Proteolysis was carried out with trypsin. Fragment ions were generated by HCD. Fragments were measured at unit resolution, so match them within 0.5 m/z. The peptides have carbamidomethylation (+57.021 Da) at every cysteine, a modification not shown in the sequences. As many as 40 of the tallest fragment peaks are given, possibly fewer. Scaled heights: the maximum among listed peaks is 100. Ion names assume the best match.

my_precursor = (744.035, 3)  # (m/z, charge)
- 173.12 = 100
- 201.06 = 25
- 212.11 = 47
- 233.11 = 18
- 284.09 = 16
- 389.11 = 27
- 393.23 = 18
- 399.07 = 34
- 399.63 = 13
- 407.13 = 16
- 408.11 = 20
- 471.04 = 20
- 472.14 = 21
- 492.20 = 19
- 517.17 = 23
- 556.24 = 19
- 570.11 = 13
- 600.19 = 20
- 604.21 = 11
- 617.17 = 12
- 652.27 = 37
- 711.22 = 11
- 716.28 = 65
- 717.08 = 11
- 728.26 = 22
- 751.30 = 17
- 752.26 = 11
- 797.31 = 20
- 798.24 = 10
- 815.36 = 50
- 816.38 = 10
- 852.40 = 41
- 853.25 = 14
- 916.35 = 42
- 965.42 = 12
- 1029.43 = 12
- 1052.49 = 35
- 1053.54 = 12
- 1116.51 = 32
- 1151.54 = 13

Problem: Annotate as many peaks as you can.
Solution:
m/z 393.23: y3 +M[Oxidation]VK
m/z 556.24: y4 +Y
m/z 716.28: y5 +C
m/z 815.36: y6 +V
m/z 408.11: y6^2
m/z 916.35: y7 +T
m/z 1029.43: y8 +L
m/z 1116.51: y9 +S
m/z 652.27: y11^2 +SV
m/z 201.06: b2 +SL
m/z 797.31: y6-H2O
m/z 852.40: y14-H2O^2
m/z 492.20: b5-NH3
m/z 173.12: a2
m/z 717.08: y5 M+1
m/z 798.24: y6-H2O M+1
m/z 816.38: y6 M+1

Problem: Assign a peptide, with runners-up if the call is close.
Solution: SLPNPYQQSVSLTVCYM[Oxidation]VK
Confidence in the match: 0.99

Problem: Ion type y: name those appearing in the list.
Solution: y3, y4, y5, y6, y7, y8, y9 and y11.

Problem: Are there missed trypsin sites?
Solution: No missed cleavages.